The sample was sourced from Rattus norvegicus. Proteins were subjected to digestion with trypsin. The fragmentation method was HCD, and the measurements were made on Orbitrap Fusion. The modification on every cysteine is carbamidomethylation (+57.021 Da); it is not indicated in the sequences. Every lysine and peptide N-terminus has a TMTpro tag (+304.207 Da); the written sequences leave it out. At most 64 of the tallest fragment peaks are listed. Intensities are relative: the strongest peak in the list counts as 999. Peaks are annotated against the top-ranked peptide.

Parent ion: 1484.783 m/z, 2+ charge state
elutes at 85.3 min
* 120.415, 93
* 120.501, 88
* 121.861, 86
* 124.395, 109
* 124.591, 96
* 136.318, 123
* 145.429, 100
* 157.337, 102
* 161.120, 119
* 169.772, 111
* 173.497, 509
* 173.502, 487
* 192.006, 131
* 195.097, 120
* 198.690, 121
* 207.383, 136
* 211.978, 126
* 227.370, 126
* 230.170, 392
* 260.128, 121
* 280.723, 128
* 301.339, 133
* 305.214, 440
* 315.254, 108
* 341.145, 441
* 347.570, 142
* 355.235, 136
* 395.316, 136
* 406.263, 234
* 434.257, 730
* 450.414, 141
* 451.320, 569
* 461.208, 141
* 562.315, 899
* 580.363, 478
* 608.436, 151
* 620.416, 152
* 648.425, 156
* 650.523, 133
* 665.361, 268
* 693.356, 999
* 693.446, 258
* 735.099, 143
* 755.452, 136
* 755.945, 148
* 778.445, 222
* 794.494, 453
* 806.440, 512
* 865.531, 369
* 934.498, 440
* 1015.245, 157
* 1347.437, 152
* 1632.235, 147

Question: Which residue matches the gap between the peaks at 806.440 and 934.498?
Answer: The residue matching the gap of 128.058 is glutamine (Q), residue mass 128.059.

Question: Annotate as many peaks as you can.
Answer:
  451.320 y(1) +K
  580.363 y(2) +E
  693.446 y(3) +L
  794.494 y(4) +T
  865.531 y(5) +A
  434.257 b(1) +E
  562.315 b(2) +Q
  693.356 b(3) +M
  806.440 b(4) +I
  934.498 b(5) +Q
  406.263 a(1)
  665.361 a(3)
  778.445 a(4)
  341.145 internal PDQ
  355.235 internal QLL
  305.214 intact tag

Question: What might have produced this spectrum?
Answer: {"EQMIQGQDSSEPDQLLATLEK": "90%"}

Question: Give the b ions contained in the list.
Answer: b1, b2, b3, b4 and b5.

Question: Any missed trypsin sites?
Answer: Zero.

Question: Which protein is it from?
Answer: Protein phosphatase 6, regulatory subunit 1 (Ppp6r1, A0ABK0LTU6), residues 251 to 271.